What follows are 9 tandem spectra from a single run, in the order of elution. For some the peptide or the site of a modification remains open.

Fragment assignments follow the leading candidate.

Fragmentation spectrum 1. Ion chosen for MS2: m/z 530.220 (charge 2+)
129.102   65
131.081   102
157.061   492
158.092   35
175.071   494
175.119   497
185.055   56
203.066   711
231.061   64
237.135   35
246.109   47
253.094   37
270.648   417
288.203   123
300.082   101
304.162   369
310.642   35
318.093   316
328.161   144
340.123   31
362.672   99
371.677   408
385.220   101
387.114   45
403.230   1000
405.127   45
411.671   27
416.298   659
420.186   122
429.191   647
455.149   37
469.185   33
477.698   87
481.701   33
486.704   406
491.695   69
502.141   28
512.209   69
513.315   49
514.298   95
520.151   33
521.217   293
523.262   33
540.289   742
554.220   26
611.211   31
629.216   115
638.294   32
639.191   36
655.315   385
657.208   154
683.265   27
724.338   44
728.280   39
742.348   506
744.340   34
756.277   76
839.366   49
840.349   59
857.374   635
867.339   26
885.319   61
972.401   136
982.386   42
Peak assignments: y1 = 175.119; y2 = 304.162; y3 = 403.230; y4 = 540.289; y4(2+) = 270.648; y5 = 655.315; y5(2+) = 328.161; y6 = 742.348; y6(2+) = 371.677; y7 = 857.374; y7(2+) = 429.191; y8 = 972.401; y8(2+) = 486.704; b2 = 203.066; b3 = 318.093; b4 = 405.127; b5 = 520.151; b6 = 657.208; b7 = 756.277; b8 = 885.319; y1-NH3 = 158.092; y3-H2O = 385.220; y4-NH3 = 523.262; y5-NH3 = 638.294; y6-H2O = 724.338; y6-H2O(2+) = 362.672; y7-H2O = 839.366; y7-NH3 = 840.349; y7-H2O(2+) = 420.186; y8-H2O(2+) = 477.698; b2-H2O = 185.055; b3-H2O = 300.082; b4-H2O = 387.114; b5-H2O = 502.141; a2 = 175.071; a6 = 629.216; a7 = 728.280; prec-H2O(2+) = 521.217; int(DD) = 231.061; int(HV) = 237.135; int(DH) = 253.094; int(SDH) = 340.123; int(DSDH) = 455.149
Proposed sequence: SDDSDHVER (confident, 99%)
Chemical formula: C40H62N14O20
Matched intensity: 82%
Cleavage: one end was not made by the enzyme
Order taken from the database: none

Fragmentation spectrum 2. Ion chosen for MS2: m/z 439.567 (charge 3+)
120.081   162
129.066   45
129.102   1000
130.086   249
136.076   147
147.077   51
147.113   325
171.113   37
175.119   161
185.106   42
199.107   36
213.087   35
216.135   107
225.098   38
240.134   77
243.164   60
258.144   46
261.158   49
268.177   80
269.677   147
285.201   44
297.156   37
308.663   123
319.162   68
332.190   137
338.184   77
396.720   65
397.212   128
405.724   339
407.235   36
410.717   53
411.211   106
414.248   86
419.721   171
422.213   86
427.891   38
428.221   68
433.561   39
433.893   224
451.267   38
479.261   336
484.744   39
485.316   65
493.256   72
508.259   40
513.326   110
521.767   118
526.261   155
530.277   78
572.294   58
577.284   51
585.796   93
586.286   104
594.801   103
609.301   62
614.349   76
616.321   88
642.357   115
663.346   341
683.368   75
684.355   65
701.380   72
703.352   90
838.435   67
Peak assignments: y1 = 147.113; y3 = 332.190; y4 = 479.261; y4(2+) = 240.134; y5 = 616.321; y5(2+) = 308.663; y6 = 703.352; y10(2+) = 594.801; b2 = 285.201; b5 = 614.349; b6 = 701.380; b7 = 838.435; b7(2+) = 419.721; b8(2+) = 493.256; b9(2+) = 521.767; b10(2+) = 585.796; y1-H2O = 129.102; y1-NH3 = 130.086; y2-NH3 = 258.144; y10-NH3(2+) = 586.286; b2-NH3 = 268.177; b6-H2O = 683.368; b6-NH3 = 684.355; b7-H2O(2+) = 410.717; b7-NH3(2+) = 411.211; b8-NH3(2+) = 484.744; b10-NH3(2+) = 577.284; prec-H2O(3+) = 433.561; prec-NH3(3+) = 433.893; int(PT-CO) = 171.113; int(PT) = 199.107; int(SH) = 225.098; immonium F = 120.081
Proposed sequence: KRPTMSHFGQK (confident, 99%)
Chemical formula: C57H93N19O15S
Matched intensity: 60%
Cleavage: one end was not made by the enzyme
Order taken from the database: P3-M5

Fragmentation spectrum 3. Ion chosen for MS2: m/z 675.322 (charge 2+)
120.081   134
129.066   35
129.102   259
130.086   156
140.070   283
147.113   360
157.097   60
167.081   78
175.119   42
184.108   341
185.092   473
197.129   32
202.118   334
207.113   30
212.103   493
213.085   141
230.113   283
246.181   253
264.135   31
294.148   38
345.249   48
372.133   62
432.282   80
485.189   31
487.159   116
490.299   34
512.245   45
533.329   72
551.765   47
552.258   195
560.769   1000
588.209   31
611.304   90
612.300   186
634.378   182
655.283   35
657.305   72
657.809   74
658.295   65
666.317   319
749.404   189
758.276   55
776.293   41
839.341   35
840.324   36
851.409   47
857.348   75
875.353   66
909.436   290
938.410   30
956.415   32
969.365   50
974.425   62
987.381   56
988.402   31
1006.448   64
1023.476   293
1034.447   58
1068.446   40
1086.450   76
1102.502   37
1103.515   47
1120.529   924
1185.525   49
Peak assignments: y1 = 147.113; y2 = 246.181; y3 = 345.249; y4 = 432.282; y5 = 533.329; y6 = 634.378; y7 = 749.404; y8 = 909.436; y9 = 1023.476; y9(2+) = 512.245; y10 = 1120.529; y10(2+) = 560.769; b2 = 230.113; y1-H2O = 129.102; y1-NH3 = 130.086; y9-NH3 = 1006.448; y10-H2O(2+) = 551.765; y10-NH3(2+) = 552.258; b2-H2O = 212.103; b2-NH3 = 213.085; b9-H2O = 987.381; b10-H2O = 1086.450; b11-H2O = 1185.525; a2 = 202.118; prec-H2O(2+) = 666.317; int(PNC[Carbamidomethyl]) = 372.133; int(PNC[Carbamidomethyl]D) = 487.159; int(PNC[Carbamidomethyl]DT) = 588.209
Proposed sequence: QTPNC[Carbamidomethyl]DTTSVVK (leaning, 75%)

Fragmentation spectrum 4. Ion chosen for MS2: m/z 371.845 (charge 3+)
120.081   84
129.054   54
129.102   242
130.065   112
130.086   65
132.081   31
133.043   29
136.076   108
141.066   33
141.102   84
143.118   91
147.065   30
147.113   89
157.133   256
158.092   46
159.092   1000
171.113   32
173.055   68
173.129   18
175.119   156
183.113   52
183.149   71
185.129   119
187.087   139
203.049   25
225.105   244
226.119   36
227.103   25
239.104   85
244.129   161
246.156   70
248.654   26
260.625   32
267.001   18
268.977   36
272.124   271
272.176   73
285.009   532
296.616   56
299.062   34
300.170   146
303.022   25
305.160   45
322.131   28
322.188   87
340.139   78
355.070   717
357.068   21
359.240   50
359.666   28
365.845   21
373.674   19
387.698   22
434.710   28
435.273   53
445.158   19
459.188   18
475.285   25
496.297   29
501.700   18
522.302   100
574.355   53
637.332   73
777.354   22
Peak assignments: y1 = 175.119; y3 = 435.273; y4 = 522.302; y5 = 637.332; y1-NH3 = 158.092; b4-H2O = 459.188; prec-H2O(3+) = 365.845; immonium F = 120.081
Proposed sequence: FVDDDSFIR (leaning, 75%); alternatively FVDDDSIFR (doubtful, 5%)

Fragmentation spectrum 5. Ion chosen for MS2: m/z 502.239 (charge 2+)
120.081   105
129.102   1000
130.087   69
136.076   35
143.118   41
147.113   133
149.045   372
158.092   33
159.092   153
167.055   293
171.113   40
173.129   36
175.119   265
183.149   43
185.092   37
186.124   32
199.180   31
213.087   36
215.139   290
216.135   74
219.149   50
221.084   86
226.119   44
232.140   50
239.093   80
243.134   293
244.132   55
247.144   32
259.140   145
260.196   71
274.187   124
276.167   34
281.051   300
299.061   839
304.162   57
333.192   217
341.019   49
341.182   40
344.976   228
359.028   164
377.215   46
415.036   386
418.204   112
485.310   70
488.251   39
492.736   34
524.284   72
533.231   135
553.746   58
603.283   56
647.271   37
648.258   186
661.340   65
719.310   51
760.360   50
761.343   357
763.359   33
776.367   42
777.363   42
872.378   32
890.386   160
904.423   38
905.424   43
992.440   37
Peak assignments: y1 = 175.119; y2 = 232.140; y4 = 418.204; y5 = 533.231; y6 = 648.258; y7 = 761.343; y8 = 890.386; b2 = 243.134; y1-NH3 = 158.092; y8-H2O = 872.378; a2 = 215.139
Proposed sequence: IEIDDGQ[Deamidated]GR (confident, 98%)
Chemical formula: C40H66N12O18
Matched intensity: 23%
Order taken from the database: G6-Q7

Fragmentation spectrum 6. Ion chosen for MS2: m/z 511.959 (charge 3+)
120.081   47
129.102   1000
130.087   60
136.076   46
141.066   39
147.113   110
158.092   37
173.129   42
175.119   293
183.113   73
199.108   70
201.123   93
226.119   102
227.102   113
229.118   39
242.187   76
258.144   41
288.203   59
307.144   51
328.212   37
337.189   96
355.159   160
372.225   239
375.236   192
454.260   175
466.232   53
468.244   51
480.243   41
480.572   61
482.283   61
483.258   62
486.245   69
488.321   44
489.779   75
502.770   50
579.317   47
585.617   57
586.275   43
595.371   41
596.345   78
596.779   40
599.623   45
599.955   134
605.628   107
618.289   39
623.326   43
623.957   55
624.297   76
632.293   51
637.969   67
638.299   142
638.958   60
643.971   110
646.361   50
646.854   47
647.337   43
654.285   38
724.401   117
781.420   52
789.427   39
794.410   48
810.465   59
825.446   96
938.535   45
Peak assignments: y1 = 147.113; y3 = 372.225; y4 = 483.258; y6 = 724.401; y7 = 825.446; y11(2+) = 646.854; b2 = 242.187; b5 = 596.345; b8 = 938.535; y1-H2O = 129.102; y1-NH3 = 130.087; y2-NH3 = 258.144; y4-NH3 = 466.232; b5-NH3 = 579.317
Proposed sequence: LKPEQITQIQ[Ammonia-loss]PQK (leaning, 65%); alternatively LKPEQITQ[Ammonia-loss]IQPQK (doubtful, 10%)

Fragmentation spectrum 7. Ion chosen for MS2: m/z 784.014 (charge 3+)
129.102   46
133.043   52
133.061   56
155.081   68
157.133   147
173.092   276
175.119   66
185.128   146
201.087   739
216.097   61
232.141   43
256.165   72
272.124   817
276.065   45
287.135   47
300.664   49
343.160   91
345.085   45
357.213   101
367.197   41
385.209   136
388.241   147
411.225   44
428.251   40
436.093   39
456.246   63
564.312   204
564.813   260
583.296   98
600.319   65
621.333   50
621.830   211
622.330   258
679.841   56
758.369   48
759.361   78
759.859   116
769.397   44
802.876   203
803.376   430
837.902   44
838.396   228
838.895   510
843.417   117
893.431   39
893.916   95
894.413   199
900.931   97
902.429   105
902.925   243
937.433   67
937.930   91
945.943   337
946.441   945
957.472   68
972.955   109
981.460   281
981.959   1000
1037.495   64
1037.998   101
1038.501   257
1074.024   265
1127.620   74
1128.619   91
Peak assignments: b13(2+) = 679.841; b14(2+) = 759.859; y1-H2O = 129.102; immonium C(cam) = 133.043
Proposed sequence: RC[Carbamidomethyl]ASAPIEISSVSC[Carbamidomethyl]YYDEN[Deamidated]K (doubtful, 30%)

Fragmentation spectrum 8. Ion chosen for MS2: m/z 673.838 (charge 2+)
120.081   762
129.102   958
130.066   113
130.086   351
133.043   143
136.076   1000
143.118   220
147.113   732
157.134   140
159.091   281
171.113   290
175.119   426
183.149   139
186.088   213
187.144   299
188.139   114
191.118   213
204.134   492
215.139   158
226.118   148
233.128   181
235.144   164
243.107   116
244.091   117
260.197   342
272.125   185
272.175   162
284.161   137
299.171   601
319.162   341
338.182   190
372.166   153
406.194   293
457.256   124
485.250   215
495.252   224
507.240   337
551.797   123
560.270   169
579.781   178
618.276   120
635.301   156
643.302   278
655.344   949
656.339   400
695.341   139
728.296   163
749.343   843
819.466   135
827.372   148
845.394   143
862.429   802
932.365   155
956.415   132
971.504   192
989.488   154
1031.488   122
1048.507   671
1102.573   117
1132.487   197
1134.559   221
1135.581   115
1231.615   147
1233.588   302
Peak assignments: y1 = 147.113; y2 = 204.134; y3 = 319.162; y4 = 406.194; y5 = 507.240; y6 = 635.301; y7 = 749.343; y8 = 862.429; y9 = 1048.507; y11 = 1233.588; b2 = 171.113; b3 = 299.171; b4 = 485.250; y1-H2O = 129.102; y1-NH3 = 130.086; y6-NH3 = 618.276; y8-NH3 = 845.394; y9-NH3 = 1031.488; y10-H2O(2+) = 579.781; a2 = 143.118; a4 = 457.256; int(GQ) = 186.088; int(NQ) = 243.107; int(GQW) = 372.166; immonium W = 159.091
Proposed sequence: IGQWLNQTSN[Deamidated]GK (confident, 99%)
Chemical formula: C58H91N17O20
Matched intensity: 49%
Order taken from the database: none

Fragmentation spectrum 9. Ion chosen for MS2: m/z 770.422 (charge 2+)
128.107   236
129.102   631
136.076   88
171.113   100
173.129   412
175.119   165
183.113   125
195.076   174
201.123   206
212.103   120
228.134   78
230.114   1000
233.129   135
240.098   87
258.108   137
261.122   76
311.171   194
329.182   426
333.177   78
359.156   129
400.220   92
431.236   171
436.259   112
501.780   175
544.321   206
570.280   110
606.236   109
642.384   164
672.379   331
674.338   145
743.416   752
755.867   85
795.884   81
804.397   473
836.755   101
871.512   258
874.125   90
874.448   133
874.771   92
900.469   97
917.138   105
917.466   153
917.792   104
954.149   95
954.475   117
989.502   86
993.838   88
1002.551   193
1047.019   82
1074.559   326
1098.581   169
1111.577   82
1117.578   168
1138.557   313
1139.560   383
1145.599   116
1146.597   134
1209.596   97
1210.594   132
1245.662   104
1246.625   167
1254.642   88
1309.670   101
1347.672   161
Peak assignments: y3 = 333.177; y6 = 642.384; y11 = 1098.581; b2 = 171.113; b4 = 329.182; y2-NH3 = 201.123; b4-H2O = 311.171
Proposed sequence: VATGLGQEAAPLVDKA (leaning, 75%)

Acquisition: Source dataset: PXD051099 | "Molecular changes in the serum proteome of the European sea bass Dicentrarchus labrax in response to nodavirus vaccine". The sample originates from Dicentrarchus labrax. Experimental condition: material: blood serum. Digestion enzyme: trypsin. Acquisition instrument: Orbitrap Exploris 480.